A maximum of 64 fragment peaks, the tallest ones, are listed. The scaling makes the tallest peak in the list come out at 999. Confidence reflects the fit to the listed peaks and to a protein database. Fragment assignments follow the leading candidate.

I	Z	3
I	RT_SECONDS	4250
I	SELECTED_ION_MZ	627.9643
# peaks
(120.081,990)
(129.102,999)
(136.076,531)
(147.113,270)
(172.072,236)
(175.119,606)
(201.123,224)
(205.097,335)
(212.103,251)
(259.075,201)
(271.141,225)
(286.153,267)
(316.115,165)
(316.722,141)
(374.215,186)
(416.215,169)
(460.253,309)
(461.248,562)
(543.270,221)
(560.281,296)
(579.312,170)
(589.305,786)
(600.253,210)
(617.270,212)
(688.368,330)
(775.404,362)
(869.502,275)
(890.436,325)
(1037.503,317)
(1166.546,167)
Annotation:
* 175.12 = y1
* 374.22 = y3
* 461.25 = y4
* 589.31 = y5
* 775.40 = y7
* 890.44 = y8
* 1037.50 = y9
* 1166.55 = y10
* 172.07 = b2
* 271.14 = b3
* 617.27 = b6
* 286.15 = y2-NH3
* 120.08 = imm F
Match: NGVQAM[Oxidation]VEFDSVQSAQR [99%]
Formula: C77H124N24O29S
Calculated monoisotopic mass: 1880.8687 Da
Mass error: +1.3 ppm
Source protein: Heterogeneous nuclear ribonucleoprotein L (HNRNPL, P14866)
Measured neutral mass: 1880.871 Da
Order not shown by the fragments: N1-G2, Q4-M6, S11-V12, A15-Q16

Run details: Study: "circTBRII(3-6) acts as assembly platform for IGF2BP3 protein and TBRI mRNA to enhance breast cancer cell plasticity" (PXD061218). The sample was prepared from Homo sapiens. Sample details: strain: MDA-MB-231; material: cell lysate; extract: RNA pull-down with biotinylated antisense probe, on-bead tryptic digest. The peptides result from digestion with trypsin. Data were collected with HCD fragmentation on Orbitrap Exploris 480.